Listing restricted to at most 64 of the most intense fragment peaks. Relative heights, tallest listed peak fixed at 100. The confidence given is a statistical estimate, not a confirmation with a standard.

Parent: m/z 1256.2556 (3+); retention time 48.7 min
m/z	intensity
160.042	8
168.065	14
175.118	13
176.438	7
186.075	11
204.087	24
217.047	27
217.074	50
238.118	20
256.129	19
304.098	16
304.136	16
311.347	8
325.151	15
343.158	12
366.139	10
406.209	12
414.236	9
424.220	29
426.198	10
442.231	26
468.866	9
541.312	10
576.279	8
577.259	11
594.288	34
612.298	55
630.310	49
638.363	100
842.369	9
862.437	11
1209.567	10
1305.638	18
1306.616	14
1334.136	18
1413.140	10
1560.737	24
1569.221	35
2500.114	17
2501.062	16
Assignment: TSPGTSVPSEASPTATPESSTSFPSAPASGMSHPPPTAR
Confidence in the match: 0.60
Other candidates: -
Peak identities: 175.118 y1, 238.118 internal-PGT-18, 256.129 internal-PGT, 325.151 b4-18, 343.158 b4, 424.220 internal-PSAPA, 426.198 b5-18, 442.231 internal-PGTSV, 541.312 y5, 612.298 b7-18, 630.310 b7, 638.363 y6, 862.437 y8, 1305.638 y13, 1560.737 y16, 1569.221 y32^2

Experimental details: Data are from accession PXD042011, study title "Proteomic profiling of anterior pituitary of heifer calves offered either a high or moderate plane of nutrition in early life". This one is from Bos taurus. Sample details: material: anterior pituitary; treatment: high plane of nutrition; time: 21 weeks of age. Protease: trypsin. Instrument: Q Exactive HF; fragmentation: HCD.